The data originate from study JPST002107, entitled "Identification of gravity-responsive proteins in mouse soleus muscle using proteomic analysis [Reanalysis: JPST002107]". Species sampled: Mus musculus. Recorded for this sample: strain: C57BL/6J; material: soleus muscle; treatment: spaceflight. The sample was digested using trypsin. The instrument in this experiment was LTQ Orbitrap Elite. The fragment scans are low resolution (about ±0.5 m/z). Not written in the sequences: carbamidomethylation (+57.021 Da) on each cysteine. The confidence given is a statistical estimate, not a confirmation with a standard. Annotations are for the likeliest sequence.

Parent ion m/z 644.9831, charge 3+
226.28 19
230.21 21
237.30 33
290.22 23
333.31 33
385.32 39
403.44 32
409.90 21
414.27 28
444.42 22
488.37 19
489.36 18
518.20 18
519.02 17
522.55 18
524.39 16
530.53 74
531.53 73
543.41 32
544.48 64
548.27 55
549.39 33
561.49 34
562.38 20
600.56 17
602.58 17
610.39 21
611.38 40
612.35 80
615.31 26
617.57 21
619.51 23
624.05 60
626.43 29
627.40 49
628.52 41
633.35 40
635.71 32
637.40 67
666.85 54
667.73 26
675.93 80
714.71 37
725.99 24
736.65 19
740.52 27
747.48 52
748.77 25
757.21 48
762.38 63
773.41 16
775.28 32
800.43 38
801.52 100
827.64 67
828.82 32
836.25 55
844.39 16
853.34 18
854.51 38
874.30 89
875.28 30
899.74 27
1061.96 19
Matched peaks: 874.30 y15^2 | 675.93 y12^2 | 827.64 y8 | 757.21 y13^2 | 611.38 y11^2 | 333.31 b3 | 543.41 y5 | 828.82 y8 13C | 414.27 y8^2 | 444.42 y4 | 602.58 y16^3 or y11-H2O^2 | 844.39 a7
Ranked matches:
1. QGFSYQ[Deamidated]CPHGQVVVAVR 75%
2. Q[Deamidated]GFSYQCPHGQVVVAVR 10%
3. anything else 15%
Positional isomers that this scan does not fully resolve.
Organism: Mus musculus
Observed mass: 1931.927 Da